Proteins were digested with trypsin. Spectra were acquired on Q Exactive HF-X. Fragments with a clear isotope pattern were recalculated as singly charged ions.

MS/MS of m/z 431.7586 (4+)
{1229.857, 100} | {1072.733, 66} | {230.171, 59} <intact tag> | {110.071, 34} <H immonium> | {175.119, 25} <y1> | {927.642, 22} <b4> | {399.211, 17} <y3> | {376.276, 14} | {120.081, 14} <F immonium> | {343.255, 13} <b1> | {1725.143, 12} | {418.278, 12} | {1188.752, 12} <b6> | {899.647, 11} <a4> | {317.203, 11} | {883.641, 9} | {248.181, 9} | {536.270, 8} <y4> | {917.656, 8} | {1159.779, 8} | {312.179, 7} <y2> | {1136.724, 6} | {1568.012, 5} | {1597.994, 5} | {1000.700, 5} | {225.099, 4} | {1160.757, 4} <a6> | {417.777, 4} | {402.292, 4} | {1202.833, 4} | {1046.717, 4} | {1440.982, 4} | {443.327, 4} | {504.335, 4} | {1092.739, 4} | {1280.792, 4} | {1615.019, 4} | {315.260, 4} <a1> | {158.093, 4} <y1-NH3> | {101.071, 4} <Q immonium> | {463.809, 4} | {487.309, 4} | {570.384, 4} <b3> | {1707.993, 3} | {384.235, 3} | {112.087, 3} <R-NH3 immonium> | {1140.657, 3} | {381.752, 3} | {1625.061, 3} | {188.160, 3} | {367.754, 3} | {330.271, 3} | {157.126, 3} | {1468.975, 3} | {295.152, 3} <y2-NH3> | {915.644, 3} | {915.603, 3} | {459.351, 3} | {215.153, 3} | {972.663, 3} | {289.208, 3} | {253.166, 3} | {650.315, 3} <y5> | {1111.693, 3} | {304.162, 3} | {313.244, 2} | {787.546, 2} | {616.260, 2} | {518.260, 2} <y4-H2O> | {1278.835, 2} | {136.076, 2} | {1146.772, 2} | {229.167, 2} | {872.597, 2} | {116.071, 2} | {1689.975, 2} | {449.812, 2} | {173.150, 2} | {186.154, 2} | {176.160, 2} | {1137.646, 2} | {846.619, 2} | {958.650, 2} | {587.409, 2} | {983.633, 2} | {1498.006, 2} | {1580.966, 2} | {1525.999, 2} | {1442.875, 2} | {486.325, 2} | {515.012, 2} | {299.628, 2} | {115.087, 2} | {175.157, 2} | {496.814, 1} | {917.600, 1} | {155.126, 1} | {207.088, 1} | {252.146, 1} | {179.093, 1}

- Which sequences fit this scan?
  (tmt)-LVQK(tmt)FNHSHR 0.99

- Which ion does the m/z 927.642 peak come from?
  m/z 927.642 is assigned as b4, that is, the first 4 residues (LVQK), charge 1+.

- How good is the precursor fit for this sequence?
  Referenced to the computed m/z of 431.7585, the error is +0.3 ppm.

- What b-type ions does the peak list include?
  b1, b3, b4 and b6.